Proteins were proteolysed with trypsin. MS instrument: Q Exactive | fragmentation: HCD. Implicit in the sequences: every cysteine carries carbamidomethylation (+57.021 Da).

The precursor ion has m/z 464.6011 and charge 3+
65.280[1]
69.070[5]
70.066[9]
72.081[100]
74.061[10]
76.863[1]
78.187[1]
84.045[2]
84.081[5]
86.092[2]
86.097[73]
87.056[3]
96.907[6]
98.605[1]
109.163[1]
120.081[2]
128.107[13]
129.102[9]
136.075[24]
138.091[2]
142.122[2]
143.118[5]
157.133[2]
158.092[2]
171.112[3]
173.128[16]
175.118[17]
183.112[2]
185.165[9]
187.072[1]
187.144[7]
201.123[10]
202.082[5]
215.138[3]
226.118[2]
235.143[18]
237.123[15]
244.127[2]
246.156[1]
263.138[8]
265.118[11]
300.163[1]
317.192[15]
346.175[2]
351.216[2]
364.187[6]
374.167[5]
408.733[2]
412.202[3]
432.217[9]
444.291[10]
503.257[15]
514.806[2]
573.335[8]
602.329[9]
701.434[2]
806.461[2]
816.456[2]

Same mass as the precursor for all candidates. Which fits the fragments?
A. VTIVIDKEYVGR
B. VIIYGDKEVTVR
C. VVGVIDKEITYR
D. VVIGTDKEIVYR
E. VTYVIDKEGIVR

Best fit: E
The matched b and y ions number 2 for A, 1 for B, 1 for C, 1 for D and 11 for E.

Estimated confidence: 99%
Explained peaks: {"72.081": "imm(V)", "74.061": "imm(T)", "84.045": "imm(E-H2O)", "84.081": "imm(K-NH3)", "86.097": "imm(L/I)", "136.075": "imm(Y)", "143.118": "int(GI-CO)", "158.092": "y1-NH3", "171.112": "int(GI)", "173.128": "a2", "175.118": "y1", "183.112": "b2-H2O", "187.072": "int(EG)", "201.123": "b2", "235.143": "int(YV-CO)", "237.123": "int(TY-CO)", "244.127": "int(DK)", "263.138": "int(YV)", "265.118": "int(TY)", "346.175": "b3-H2O", "351.216": "y6^2+", "364.187": "b3", "408.733": "y7^2+", "444.291": "y4", "503.257": "b9^2+", "514.806": "y9^2+", "573.335": "y5", "701.434": "y6", "816.456": "y7"}